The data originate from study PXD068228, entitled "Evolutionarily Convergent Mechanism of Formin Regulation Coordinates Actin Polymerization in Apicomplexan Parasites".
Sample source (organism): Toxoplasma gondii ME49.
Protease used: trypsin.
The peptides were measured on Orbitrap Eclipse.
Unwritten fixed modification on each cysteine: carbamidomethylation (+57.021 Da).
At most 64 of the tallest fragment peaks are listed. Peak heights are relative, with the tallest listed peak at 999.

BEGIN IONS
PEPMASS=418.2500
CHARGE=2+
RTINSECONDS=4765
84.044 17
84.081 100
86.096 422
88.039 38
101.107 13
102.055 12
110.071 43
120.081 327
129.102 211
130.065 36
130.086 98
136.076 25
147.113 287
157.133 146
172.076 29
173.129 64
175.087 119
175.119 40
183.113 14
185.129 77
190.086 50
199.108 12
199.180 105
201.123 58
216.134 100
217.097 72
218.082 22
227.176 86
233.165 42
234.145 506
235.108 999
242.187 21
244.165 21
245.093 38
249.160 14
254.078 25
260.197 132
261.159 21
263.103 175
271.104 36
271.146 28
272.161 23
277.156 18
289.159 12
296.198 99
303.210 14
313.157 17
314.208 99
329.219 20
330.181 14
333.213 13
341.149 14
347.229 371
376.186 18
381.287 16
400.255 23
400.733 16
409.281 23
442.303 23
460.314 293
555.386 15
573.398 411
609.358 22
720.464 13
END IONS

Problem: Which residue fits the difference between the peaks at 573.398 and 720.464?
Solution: With a residue mass of 147.068, phenylalanine (F) matches the gap of 147.066.

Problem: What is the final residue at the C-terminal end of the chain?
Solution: Lysine (K).

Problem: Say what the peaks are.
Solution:
84.081	imm K-NH3
86.096	imm L/I
88.039	a1
101.107	imm K
120.081	imm F
129.102	y1-H2O
130.086	y1-NH3
147.113	y1
173.129	internal-IS-CO
183.113	internal-IS-H2O
199.180	internal-LI-CO
201.123	internal-IS
227.176	internal-LI
233.165	internal-FL-CO
235.108	a2
242.187	y2-H2O
245.093	b2-H2O
260.197	y2
261.159	internal-FL
263.103	b2
296.198	internal-LIS-H2O
314.208	internal-LIS
329.219	y3-H2O
347.229	y3
376.186	b3
442.303	y4-H2O
460.314	y4
555.386	y5-H2O
573.398	y5
720.464	y6

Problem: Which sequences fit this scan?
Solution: DFLISLK (firm, 99%)

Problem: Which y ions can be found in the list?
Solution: y1, y2, y3, y4, y5 and y6.